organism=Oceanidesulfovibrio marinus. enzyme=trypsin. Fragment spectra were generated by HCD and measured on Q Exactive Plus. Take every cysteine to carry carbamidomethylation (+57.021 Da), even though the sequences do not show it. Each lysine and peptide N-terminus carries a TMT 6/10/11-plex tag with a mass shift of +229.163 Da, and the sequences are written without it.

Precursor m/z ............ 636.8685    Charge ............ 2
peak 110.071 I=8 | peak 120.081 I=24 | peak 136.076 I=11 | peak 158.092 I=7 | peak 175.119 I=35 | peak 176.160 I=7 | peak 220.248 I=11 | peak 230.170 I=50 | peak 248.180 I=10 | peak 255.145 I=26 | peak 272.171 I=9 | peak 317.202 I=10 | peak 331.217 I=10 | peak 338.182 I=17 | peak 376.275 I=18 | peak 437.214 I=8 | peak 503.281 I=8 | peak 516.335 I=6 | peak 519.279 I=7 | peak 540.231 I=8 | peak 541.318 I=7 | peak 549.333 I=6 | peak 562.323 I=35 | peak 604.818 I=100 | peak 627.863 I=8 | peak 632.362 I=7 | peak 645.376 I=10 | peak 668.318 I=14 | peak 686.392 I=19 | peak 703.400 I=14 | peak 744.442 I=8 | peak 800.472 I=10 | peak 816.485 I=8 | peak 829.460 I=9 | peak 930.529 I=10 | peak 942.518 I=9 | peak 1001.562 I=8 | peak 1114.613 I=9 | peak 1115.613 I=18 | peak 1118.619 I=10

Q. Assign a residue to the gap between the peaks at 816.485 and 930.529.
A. Taking the difference yields 114.044, in agreement with asparagine (N), residue mass 114.043.

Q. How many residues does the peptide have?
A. 10 residues in total.

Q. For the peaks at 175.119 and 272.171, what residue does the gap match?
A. The distance between the peaks is 97.052, which fits the residue mass of proline (P), 97.053.

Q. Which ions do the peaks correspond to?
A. 158.09: y1-NH3, 175.12: y1, 230.17: tag ion, 255.15: y2-NH3, 272.17: y2, 331.22: b1, 519.28: b3, 627.86: p-H2O^2+, 632.36: b4, 703.40: b5, 816.49: b6, 930.53: b7, 942.52: y9, 1001.56: b8

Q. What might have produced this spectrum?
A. TGMLALNAPR, probability 99%

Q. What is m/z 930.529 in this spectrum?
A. m/z 930.529 corresponds to b7, i.e. the first 7 residues (TGMLALN), charge 1+.

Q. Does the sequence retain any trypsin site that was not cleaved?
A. Zero.

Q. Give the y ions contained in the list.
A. y1, y2 and y9.